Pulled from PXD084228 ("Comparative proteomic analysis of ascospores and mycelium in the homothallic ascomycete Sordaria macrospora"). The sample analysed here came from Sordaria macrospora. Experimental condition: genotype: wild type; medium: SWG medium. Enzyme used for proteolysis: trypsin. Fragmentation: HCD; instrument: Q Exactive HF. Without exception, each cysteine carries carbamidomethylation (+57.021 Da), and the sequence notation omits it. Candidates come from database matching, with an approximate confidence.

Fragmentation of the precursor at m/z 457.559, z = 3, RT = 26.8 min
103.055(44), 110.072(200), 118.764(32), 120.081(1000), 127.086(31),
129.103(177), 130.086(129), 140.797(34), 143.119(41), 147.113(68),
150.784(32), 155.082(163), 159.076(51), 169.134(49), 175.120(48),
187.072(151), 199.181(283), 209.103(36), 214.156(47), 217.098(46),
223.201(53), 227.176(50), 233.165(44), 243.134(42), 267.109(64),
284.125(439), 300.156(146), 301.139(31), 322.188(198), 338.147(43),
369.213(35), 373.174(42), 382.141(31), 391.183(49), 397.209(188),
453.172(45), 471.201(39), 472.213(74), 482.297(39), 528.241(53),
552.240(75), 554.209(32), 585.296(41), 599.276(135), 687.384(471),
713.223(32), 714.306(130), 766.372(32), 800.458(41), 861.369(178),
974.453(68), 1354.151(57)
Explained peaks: y(1) +K at 147.11 | y(3) +ED at 391.18 | y(4) +H at 528.24 | y(5) +A at 599.28 | y(6) +D at 714.31 | y(7) +F at 861.37 | y(8) +L at 974.45 | b(2) +PG at 155.08 | b(3) +E at 284.13 | b(4) +L at 397.21 | y(1)-18 at 129.10 | y(1)-17 at 130.09 | y(3)-18 at 373.17 | a(2) at 127.09 | a(4) at 369.21 | internal-GE-28 at 159.08 | internal-GE at 187.07 | internal-LL-28 at 199.18 | internal-AH at 209.10 | internal-LL at 227.18 | internal-EL at 243.13 | internal-HE at 267.11 | internal-GEL at 300.16 | internal-AHE at 338.15 | internal-DAHE at 453.17 | internal-FDAH at 471.20 | Imm-H at 110.07 | Imm-F at 120.08
Shortlist:
1. PGELLFDAHEDK, probability 0.99
Theoretical neutral mass: 1369.6514 Da | Explained intensity: 71% | Bond coverage: 9 of 11 | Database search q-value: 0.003 | Protein match: Haloacid dehalogenase (SMACR_03106, A0A8S8ZY02) | Protein positions: 245-256 | Order taken from the database: P1-G2, E10-D11